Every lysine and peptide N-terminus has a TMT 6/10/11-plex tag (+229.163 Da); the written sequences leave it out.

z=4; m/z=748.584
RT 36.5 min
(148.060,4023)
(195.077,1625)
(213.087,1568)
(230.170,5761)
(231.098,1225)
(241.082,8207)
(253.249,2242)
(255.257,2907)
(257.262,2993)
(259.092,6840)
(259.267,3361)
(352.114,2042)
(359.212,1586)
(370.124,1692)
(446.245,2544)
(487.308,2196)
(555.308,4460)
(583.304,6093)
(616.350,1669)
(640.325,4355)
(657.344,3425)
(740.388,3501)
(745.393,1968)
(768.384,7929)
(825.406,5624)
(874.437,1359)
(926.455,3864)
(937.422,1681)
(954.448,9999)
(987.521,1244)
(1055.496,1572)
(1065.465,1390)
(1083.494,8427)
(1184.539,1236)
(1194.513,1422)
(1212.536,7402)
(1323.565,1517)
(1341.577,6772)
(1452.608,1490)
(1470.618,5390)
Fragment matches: 148.06 is y1, 230.17 is intact tag, 259.09 is y2-H2O, 359.21 is b1, 446.25 is b2, 487.31 is int EK, 555.31 is a3, 583.30 is b3, 616.35 is int EKE, 640.33 is b4, 740.39 is a5, 745.39 is int EKEE, 768.38 is b5, 825.41 is b6, 926.46 is a7, 937.42 is b7-NH3, 954.45 is b7, 1055.50 is a8, 1083.49 is b8, 1184.54 is a9, 1194.51 is b9-H2O, 1212.54 is b9, 1323.57 is b10-H2O, 1341.58 is b10, 1452.61 is b11-H2O, 1470.62 is b11
Top hit: ESHGQGEEEEELEKEEEEEEE, secure, 99%
Modified residues: only the fixed ones
Molecular formula: C116[13C]8H189N27[15N]2O56
Bond coverage: 12 of 20
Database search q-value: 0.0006
Cleavage: one end was not made by the enzyme
Order not shown by the fragments: L12-E20

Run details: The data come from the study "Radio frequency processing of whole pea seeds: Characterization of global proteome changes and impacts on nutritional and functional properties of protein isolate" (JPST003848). Sample from Lathyrus oleraceus subsp. oleraceus. Recorded for this sample: material: seed protein isolate. Proteins were proteolysed with trypsin. Analysis was carried out on Q Exactive.